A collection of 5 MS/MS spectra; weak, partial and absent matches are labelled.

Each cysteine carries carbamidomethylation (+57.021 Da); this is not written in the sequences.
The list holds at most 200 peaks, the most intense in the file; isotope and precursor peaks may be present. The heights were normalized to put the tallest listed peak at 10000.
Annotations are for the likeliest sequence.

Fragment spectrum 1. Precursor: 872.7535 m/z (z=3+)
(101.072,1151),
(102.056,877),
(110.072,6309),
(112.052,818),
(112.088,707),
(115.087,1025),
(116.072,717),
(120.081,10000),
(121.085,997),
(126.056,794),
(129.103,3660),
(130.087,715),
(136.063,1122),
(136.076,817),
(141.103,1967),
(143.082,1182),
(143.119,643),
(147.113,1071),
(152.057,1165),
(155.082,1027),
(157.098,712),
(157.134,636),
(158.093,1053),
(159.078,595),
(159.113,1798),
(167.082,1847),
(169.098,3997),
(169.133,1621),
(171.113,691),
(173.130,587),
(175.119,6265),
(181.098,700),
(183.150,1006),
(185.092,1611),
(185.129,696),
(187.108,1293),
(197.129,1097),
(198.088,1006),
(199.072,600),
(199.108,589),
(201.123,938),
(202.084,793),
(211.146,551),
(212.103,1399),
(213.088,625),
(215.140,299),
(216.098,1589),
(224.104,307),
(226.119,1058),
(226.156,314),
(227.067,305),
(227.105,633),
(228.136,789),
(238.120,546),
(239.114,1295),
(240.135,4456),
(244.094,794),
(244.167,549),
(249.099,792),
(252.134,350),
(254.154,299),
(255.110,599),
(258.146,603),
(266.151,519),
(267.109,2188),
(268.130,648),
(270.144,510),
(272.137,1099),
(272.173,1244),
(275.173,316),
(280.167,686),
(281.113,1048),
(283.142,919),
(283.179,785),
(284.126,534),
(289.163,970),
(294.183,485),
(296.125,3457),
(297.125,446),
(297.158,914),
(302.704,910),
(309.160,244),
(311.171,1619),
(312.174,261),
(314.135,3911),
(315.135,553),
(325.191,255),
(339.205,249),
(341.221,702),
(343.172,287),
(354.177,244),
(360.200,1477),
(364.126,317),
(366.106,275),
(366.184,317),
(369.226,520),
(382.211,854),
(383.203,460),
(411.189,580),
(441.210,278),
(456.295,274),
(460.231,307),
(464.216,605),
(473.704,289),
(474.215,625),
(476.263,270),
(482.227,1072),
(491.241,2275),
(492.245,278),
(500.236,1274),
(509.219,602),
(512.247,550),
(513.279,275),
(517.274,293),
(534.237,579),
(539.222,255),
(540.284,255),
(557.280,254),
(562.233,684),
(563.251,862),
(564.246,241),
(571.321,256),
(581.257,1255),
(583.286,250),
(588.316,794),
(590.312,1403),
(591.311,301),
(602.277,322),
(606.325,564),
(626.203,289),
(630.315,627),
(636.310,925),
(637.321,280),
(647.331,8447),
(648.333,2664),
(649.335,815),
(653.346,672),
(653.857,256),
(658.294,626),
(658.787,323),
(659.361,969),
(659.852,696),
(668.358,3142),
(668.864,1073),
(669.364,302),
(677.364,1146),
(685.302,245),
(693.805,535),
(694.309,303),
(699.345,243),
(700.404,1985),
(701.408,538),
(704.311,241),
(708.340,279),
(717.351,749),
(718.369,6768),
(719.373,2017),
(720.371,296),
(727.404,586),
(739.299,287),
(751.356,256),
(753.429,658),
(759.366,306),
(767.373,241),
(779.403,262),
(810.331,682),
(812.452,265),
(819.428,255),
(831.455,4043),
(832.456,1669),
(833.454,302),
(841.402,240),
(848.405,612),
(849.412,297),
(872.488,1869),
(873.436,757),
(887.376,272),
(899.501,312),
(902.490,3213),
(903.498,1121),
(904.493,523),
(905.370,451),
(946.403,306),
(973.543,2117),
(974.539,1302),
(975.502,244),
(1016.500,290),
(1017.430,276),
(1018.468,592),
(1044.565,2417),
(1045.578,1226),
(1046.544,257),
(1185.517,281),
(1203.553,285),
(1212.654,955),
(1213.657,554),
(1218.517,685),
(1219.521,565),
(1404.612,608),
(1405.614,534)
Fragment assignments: 175.119 y1 +R, 289.163 y2 +N, 360.200 y3 +A, 491.241 y4 +M, 590.312 y5 +V, 647.331 y6 +G, 718.369 y7 +A, 831.455 y8 +I, 902.490 y9 +A, 1044.565 y11 +AA, 1212.654 y13 +PA, 187.108 b2 +SV, 500.236 b5 +PSE, 1404.612 b14, 158.093 y1-NH3, 272.137 y2-NH3, 343.172 y3-NH3, 474.215 y4-NH3, 819.428 y18-NH3++, 169.098 b2-H2O, 266.151 b3-H2O, 482.227 b5-H2O, 1185.517 b12-H2O, 159.113 a2, 228.136 internal AGV, 240.135 internal PAA, 283.142 internal NPA, 296.125 internal PSE-H2O, 311.171 internal PAAA, 314.135 internal PSE, 339.205 internal PVAA, 341.221 internal IAGV, 354.177 internal NPAA, 366.106 internal PST[Phospho], 382.211 internal PAAAA, 411.189 internal PSEP, 562.233 internal PST[Phospho]PV, 102.056 Imm-E, 112.088 Imm-R-NH3, 297.125 internal PSE-H2O iso1, 312.174 internal PAAA iso1, 315.135 internal PSE iso1, 492.245 y4 iso1, 591.311 y5 iso1, 648.333 y6 iso1, 649.335 y6 iso2, 719.373 y7 iso1, 720.371 y7 iso2, 832.456 y8 iso1, 833.454 y8 iso2, 903.498 y9 iso1, 1213.657 y13 iso1, 1405.614 b14 iso1
Interpretation: SVPSEPST[Phospho]PVAASNPAAAAIAGVMANR 0.45; or SVPSEPSTPVAAS[Phospho]NPAAAAIAGVMANR 0.30; or SVPSEPS[Phospho]TPVAASNPAAAAIAGVMANR 0.20
Same sequence; the site is what is uncertain.

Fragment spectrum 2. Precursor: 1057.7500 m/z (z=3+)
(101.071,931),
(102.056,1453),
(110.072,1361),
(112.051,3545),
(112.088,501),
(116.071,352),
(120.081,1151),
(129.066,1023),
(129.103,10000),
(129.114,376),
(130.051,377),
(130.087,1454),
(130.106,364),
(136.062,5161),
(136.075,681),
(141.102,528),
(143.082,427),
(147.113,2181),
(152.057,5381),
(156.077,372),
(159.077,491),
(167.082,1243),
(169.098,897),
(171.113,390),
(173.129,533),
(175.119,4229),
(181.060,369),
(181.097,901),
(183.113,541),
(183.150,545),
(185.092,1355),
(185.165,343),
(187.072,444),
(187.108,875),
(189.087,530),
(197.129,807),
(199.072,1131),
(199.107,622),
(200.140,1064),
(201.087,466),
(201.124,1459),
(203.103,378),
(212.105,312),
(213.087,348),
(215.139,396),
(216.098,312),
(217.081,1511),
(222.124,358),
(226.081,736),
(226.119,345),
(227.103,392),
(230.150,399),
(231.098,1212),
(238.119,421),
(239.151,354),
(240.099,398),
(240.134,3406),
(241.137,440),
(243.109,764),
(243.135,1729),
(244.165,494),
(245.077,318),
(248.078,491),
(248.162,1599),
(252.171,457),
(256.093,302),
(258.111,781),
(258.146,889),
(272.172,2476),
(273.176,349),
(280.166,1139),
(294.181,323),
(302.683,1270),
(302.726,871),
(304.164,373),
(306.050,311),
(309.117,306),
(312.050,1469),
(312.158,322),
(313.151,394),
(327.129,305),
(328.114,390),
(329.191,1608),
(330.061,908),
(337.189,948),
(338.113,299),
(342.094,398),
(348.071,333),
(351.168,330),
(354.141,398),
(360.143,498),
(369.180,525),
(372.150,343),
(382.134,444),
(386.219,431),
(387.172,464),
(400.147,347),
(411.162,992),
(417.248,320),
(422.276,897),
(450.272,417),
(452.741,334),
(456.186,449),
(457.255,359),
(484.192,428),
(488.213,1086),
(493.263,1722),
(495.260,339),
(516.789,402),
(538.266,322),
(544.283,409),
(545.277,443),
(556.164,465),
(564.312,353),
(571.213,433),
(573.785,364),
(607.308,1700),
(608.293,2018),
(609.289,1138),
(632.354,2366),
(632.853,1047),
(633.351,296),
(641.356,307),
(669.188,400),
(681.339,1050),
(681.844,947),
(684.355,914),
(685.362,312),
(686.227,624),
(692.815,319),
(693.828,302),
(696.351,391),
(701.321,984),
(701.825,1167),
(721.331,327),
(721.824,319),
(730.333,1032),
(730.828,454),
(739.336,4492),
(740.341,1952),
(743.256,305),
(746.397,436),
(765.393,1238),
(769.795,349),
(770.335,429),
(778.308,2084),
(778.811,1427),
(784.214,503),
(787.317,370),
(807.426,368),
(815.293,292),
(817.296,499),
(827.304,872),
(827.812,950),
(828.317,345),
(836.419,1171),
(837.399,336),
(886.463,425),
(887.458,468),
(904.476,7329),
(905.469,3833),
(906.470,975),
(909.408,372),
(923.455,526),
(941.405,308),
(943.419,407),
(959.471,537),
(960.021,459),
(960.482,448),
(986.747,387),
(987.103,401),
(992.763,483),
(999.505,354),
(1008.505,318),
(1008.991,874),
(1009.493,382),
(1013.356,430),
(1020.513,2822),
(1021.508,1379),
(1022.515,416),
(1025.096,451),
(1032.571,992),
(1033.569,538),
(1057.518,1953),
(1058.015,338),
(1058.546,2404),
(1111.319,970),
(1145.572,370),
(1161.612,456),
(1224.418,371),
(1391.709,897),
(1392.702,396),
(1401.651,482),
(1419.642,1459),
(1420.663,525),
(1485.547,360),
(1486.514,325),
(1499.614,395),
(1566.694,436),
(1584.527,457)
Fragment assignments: 147.113 y1 +K, 248.162 y2 +T, 493.263 y5 +GST, 607.308 y6 +N, 807.426 y8 +TV, 904.476 y9 +P, 452.741 y9++, 1032.571 y10 +K, 516.789 y10++, 1161.612 y11 +E, 1391.709 y13 +TE, 696.351 y13++, 669.188 b5, 784.214 b6 +D, 129.103 y1-H2O, 130.087 y1-NH3, 230.150 y2-H2O, 116.071 y2-NH3++, 886.463 y9-H2O, 887.458 y9-NH3, 456.186 b4-H3PO4, 571.213 b5-H3PO4, 1111.319 b9-H3PO4, 556.164 b9-H3PO4++, 1224.418 b10-H3PO4, 1025.096 prec-H3PO4+++, 102.056 Imm-E, 112.088 Imm-R-NH3, 129.114 Imm-R, 1033.569 y10 iso1, 1392.702 y13 iso1
Interpretation: DDRS[Phospho]DDES[Phospho]ELEDDVTEEKPTVNGSTTK 0.90

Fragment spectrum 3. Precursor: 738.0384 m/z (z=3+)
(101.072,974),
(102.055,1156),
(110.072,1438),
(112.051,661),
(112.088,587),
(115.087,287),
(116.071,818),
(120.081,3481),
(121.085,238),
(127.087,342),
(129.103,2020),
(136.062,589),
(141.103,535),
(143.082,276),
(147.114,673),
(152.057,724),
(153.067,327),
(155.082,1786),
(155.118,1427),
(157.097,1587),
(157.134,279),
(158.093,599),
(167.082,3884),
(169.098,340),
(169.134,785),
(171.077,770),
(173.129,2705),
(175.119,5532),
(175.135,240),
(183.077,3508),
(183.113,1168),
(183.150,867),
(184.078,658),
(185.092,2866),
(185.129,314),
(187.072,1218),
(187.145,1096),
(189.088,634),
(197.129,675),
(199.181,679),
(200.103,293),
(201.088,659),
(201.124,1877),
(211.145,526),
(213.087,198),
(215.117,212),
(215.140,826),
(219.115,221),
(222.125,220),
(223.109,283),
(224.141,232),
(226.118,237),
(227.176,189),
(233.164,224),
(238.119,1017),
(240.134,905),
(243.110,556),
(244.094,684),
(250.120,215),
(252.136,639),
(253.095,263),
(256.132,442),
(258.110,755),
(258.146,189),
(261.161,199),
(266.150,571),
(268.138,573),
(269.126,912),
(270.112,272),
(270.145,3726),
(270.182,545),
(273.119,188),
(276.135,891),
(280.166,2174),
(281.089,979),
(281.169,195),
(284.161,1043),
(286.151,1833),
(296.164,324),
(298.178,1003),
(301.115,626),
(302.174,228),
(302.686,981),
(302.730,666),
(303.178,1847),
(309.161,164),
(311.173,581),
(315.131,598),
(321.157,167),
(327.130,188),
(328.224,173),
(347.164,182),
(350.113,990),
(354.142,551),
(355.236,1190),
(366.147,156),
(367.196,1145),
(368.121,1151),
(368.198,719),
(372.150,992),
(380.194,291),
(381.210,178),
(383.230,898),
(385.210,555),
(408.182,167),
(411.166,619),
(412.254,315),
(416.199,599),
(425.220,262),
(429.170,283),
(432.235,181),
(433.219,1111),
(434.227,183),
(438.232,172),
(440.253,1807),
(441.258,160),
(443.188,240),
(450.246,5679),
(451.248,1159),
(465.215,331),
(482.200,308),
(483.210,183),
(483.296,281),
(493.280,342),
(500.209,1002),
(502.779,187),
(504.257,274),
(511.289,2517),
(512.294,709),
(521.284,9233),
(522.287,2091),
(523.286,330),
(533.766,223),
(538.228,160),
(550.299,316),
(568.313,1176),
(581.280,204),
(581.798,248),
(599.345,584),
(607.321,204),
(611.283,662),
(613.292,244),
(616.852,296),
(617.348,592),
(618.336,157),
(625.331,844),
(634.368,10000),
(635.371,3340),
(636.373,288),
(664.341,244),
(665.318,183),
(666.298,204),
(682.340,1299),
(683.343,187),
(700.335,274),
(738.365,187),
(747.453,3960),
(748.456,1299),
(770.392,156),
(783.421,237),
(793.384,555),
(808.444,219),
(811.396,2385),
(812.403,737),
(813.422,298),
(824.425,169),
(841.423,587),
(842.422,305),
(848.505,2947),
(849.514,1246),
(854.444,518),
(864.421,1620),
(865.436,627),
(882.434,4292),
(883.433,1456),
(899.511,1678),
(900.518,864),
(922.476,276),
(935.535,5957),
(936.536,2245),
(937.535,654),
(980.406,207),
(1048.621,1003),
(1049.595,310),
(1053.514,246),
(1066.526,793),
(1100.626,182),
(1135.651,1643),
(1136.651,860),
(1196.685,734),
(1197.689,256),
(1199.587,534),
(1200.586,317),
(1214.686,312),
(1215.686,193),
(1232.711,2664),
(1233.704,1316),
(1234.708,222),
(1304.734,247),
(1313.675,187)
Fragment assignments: 175.119 y1 +R, 303.178 y2 +Q, 450.246 y3 +F, 521.284 y4 +A, 634.368 y5 +L, 747.453 y6 +L, 848.505 y7 +T, 935.535 y8 +S, 1048.621 y9 +L, 1135.651 y10 +S, 1232.711 y11 +P, 616.852 y11++, 201.124 b2 +SL, 368.121 b3 +S[Phospho], 538.228 b5 +LG, 980.406 b11, 158.093 y1-NH3, 286.151 y2-NH3, 432.235 y3-H2O, 433.219 y3-NH3, 504.257 y4-NH3, 617.348 y5-NH3, 1214.686 y11-H2O, 183.113 b2-H2O, 270.145 b3-H3PO4, 350.113 b3-H2O, 383.230 b4-H3PO4, 440.253 b5-H3PO4, 511.289 b6-H3PO4, 568.313 b7-H3PO4, 625.331 b8-H3PO4, 811.396 b10-H3PO4, 882.434 b11-H3PO4, 1066.526 b13-H3PO4, 173.129 a2, 141.103 internal AP-CO, 157.097 internal PS-CO, 157.134 internal LA-CO, 167.082 internal PS-H2O, 169.098 internal AP, 171.077 internal ST-H2O, 183.077 internal EA-H2O, 185.092 internal PS, 185.129 internal LA, 187.072 internal GE, 187.145 internal TL-CO, 189.088 internal ST, 197.129 internal TL-H2O, 199.181 internal LL-CO, 201.088 internal EA, 215.140 internal TL, 219.115 internal AF, 227.176 internal LL, 238.119 internal APS-H2O, 243.110 internal GAGG, 244.094 internal GGE, 253.095 internal LS[Phospho]-CO, 256.132 internal APS, 258.110 internal GEA, 276.135 internal FQ, 280.166 internal PSL-H2O, 281.089 internal LS[Phospho], 284.161 internal LST-H2O, 298.178 internal PSL, 301.115 internal GGGE, 302.174 internal LST, 315.131 internal GGEA, 328.224 internal TLL, 385.210 internal PSLS, 599.345 internal PSLSTL, 101.072 Imm-Q, 102.055 Imm-E, 112.088 Imm-R-NH3, 120.081 Imm-F, 121.085 Imm-F iso1, 184.078 internal EA-H2O iso1, 281.169 internal PSL-H2O iso1, 441.258 b5-H3PO4 iso1, 451.248 y3 iso1, 512.294 b6-H3PO4 iso1, 522.287 y4 iso1, 523.286 y4 iso2, 635.371 y5 iso1, 636.373 y5 iso2, 748.456 y6 iso1, 812.403 b10-H3PO4 iso1, 849.514 y7 iso1, 883.433 b11-H3PO4 iso1, 936.536 y8 iso1, 937.535 y8 iso2, 1136.651 y10 iso1, 1215.686 y11-H2O iso1, 1233.704 y11 iso1, 1234.708 y11 iso2
Interpretation: SLS[Phospho]LGAGGGEAPSLSTLLAFQR 0.80; or S[Phospho]LSLGAGGGEAPSLSTLLAFQR 0.20
Same sequence; the site is what is uncertain.

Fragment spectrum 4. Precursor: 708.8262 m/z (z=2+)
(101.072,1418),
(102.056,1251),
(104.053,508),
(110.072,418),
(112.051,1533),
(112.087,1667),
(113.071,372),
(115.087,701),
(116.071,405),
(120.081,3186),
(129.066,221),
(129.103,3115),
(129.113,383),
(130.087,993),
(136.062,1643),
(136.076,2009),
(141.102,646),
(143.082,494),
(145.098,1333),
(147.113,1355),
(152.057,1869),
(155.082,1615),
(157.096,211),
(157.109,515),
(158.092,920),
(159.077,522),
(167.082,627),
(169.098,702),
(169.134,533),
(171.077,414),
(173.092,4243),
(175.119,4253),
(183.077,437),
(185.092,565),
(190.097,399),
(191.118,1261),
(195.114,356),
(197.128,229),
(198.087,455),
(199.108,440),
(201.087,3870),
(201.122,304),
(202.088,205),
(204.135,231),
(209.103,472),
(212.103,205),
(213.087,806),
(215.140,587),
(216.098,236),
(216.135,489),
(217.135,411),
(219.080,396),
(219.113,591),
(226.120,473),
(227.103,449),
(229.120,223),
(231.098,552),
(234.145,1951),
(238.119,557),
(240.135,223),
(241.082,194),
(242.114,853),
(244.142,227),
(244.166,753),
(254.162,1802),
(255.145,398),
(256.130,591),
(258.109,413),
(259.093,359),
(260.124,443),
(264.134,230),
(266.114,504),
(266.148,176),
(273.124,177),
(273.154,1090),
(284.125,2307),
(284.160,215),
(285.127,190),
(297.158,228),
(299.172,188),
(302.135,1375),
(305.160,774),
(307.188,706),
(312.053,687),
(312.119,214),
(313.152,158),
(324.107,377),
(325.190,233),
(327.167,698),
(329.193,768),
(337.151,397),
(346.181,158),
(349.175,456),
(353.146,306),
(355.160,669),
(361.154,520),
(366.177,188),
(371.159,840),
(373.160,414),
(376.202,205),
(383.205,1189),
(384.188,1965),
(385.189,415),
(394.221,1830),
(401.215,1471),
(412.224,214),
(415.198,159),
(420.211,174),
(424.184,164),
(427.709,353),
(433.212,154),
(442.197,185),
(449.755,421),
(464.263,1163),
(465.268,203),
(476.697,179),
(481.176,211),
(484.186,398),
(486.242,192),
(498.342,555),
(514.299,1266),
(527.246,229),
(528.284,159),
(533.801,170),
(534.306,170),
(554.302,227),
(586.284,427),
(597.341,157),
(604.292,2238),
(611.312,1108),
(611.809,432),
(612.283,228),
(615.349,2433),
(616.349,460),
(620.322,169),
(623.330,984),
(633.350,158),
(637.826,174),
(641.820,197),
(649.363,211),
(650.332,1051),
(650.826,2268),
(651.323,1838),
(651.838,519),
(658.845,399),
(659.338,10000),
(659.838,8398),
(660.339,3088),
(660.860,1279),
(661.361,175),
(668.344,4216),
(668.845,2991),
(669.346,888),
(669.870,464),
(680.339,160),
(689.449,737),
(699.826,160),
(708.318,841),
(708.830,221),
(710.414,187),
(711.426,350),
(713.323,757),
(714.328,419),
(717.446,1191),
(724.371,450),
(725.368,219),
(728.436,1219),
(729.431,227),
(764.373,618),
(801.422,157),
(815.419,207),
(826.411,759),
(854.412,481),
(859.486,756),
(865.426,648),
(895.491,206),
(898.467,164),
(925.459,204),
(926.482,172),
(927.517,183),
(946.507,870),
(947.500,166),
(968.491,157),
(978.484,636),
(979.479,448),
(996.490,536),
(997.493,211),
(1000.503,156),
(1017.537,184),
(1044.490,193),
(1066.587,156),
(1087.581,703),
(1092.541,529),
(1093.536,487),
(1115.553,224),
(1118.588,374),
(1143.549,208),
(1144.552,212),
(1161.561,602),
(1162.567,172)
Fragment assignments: 147.113 y1 +K, 204.135 y2 +G, 713.323 y6, 826.411 y7 +I, 1044.490 y9 +SM, 201.087 b2 +AE, 302.135 b3 +T, 129.103 y1-H2O, 130.087 y1-NH3, 273.154 y3-H3PO4, 401.215 y4-H3PO4, 481.176 y4-H2O, 514.299 y5-H3PO4, 615.349 y6-H3PO4, 728.436 y7-H3PO4, 946.507 y9-H3PO4, 1017.537 y10-H3PO4, 1118.588 y11-H3PO4, 183.077 b2-H2O, 284.125 b3-H2O, 355.160 b4-H2O, 442.197 b5-H2O, 173.092 a2, 699.826 prec-H2O++, 708.830 prec++, 242.114 internal TAS-H2O, 260.124 internal TAS, 346.181 internal MIT, 433.212 internal SMIT, 101.072 Imm-Q, 102.056 Imm-E, 104.053 Imm-M, 202.088 b2 iso1, 285.127 b3-H2O iso1, 616.349 y6-H3PO4 iso1, 714.328 y6 iso1
Interpretation: AETASMITLQS[Phospho]GK 0.98

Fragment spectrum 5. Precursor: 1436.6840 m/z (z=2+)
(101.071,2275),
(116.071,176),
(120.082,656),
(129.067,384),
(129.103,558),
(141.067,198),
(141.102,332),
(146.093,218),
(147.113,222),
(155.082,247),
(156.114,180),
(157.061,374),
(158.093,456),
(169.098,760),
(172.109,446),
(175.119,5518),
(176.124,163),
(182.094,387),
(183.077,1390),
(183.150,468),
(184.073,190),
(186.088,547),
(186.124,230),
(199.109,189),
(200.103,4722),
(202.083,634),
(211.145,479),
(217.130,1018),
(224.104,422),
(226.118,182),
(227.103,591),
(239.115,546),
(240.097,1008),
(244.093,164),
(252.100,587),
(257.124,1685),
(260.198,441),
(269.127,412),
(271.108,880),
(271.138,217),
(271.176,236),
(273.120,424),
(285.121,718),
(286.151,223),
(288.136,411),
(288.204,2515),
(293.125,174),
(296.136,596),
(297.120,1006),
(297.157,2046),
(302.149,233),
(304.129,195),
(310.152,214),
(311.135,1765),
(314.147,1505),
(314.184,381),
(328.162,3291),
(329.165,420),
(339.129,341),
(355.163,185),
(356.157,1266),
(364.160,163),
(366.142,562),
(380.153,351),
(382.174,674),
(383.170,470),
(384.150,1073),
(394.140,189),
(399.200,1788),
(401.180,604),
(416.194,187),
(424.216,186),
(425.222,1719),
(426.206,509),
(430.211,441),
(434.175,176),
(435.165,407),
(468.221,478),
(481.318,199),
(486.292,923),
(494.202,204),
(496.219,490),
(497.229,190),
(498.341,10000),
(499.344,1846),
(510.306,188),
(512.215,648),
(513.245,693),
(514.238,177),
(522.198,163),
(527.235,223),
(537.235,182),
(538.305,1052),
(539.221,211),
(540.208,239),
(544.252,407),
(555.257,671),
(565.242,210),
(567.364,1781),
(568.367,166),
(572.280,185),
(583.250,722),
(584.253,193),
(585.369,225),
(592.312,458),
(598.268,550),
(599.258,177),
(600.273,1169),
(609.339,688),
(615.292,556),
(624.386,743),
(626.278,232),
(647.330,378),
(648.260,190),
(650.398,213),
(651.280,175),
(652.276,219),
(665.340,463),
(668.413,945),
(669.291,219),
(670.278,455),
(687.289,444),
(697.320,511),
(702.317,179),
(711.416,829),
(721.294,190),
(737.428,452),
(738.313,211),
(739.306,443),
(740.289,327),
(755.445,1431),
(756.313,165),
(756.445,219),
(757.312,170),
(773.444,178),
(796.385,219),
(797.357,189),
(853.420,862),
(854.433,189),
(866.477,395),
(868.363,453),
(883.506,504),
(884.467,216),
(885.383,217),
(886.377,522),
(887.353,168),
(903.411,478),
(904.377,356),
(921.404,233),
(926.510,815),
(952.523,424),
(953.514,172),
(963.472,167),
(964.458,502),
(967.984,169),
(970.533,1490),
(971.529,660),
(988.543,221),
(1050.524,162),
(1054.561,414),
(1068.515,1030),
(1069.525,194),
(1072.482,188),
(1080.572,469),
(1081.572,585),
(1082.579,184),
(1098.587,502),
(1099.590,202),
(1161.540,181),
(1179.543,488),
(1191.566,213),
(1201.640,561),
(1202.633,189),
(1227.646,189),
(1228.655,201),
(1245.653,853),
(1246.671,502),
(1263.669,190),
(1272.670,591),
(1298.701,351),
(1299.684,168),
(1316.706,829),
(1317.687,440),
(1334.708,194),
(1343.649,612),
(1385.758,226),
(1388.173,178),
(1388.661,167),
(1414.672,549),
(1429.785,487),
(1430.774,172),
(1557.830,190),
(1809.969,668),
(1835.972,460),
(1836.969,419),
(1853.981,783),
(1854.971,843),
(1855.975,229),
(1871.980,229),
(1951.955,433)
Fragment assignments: 175.119 y1 +R, 288.204 y2 +L, 498.341 y4 +PI, 665.340 y5 +S[Phospho], 853.420 y7 +ST, 1068.515 y9 +SQ, 1343.649 y11 +FQ, 1414.672 y12 +A, 1951.955 y17, 200.103 b2 +AQ, 328.162 b3 +Q, 399.200 b4 +A, 513.245 b5 +N, 600.273 b6 +S, 921.404 b9 +SSF, 158.093 y1-NH3, 271.176 y2-NH3, 481.318 y4-NH3, 567.364 y5-H3PO4, 647.330 y5-H2O, 668.413 y6-H3PO4, 755.445 y7-H3PO4, 883.506 y8-H3PO4, 963.472 y8-H2O, 964.458 y8-NH3, 970.533 y9-H3PO4, 1098.587 y10-H3PO4, 1179.543 y10-NH3, 1245.653 y11-H3PO4, 1316.706 y12-H3PO4, 1429.785 y13-H3PO4, 1557.830 y14-H3PO4, 1853.981 y17-H3PO4, 967.984 y17-NH3++, 182.094 b2-H2O, 183.077 b2-NH3, 310.152 b3-H2O, 311.135 b3-NH3, 382.174 b4-NH3, 496.219 b5-NH3, 583.250 b6-NH3, 669.291 b7-H2O, 670.278 b7-NH3, 757.312 b8-NH3, 904.377 b9-NH3, 1072.482 b11-NH3, 172.109 a2, 572.280 a6, 141.102 internal PA-CO, 169.098 internal PA, 183.150 internal PI-CO, 184.073 internal NS-H2O, 186.088 internal AN, 202.083 internal NS, 211.145 internal PI, 257.124 internal QQ, 273.120 internal ANS, 297.157 internal PAQ, 314.147 internal QAN, 401.180 internal QANS, 609.339 internal PAQQLA, 101.071 Imm-Q, 120.082 Imm-F, 176.124 y1 iso1, 329.165 b3 iso1, 499.344 y4 iso1, 568.367 y5-H3PO4 iso1, 584.253 b6-NH3 iso1, 756.445 y7-H3PO4 iso1, 971.529 y9-H3PO4 iso1, 1069.525 y9 iso1, 1099.590 y10-H3PO4 iso1, 1854.971 y17-H3PO4 iso1, 1855.975 y17-H3PO4 iso2
Interpretation: AQQANSSSFPAQQLAFQSQSTS[Phospho]PILR 0.99

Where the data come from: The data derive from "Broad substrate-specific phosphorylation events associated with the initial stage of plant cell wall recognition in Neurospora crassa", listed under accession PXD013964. Source organism: Neurospora crassa. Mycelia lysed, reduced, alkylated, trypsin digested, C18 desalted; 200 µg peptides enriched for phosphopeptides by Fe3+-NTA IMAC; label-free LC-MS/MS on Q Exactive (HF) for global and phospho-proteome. The proteins had been digested by trypsin.